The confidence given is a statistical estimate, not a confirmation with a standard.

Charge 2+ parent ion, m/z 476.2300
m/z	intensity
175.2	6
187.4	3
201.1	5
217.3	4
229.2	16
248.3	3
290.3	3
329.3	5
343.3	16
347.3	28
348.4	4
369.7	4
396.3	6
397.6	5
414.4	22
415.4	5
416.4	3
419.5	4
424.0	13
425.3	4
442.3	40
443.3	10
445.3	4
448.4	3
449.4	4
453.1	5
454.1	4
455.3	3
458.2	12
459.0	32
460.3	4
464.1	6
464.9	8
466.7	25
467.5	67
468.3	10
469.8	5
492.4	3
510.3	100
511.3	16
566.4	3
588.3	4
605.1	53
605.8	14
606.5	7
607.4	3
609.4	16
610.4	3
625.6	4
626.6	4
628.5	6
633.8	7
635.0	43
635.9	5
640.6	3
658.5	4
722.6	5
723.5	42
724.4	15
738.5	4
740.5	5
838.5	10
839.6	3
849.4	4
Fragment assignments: 175.2 is y(1)+; 290.3 is y(2)+; 347.3 is y(3)+; 510.3 is y(4)+; 609.4 is y(5)+; 723.5 is y(6)+; 838.5 is y(7)+; 229.2 is b(2)+; 343.3 is b(3)+; 442.3 is b(4)+; 329.3 is y(3)-H2O+; 492.4 is y(4)-H2O+; 588.3 is b(5)-NH3+; 201.1 is a(2)+; 467.5 is precursor-H2O++; 443.3 is b(4)+ isotope; 511.3 is y(4)+ isotope; 610.4 is y(5)+ isotope; 724.4 is y(6)+ isotope; 839.6 is y(7)+ isotope
Rank 1: IDNVYGDR
Assignment confidence: 0.99
Alternative assignments: nothing close
Modifications: none | Formula: C40H62N12O15 | Mass error: -0.3 ppm | Matched intensity: 52% | Bonds covered: 7 of 7 | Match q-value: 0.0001 | Measured neutral mass: 950.445 Da | Order not shown by the fragments: none

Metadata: Species listed for the study: Bathymodiolus thermophilus and Bathymodiolus azoricus. Recorded for this sample: material: gill tissue. Protease: trypsin. Expect fragment mass errors of up to 0.5 m/z.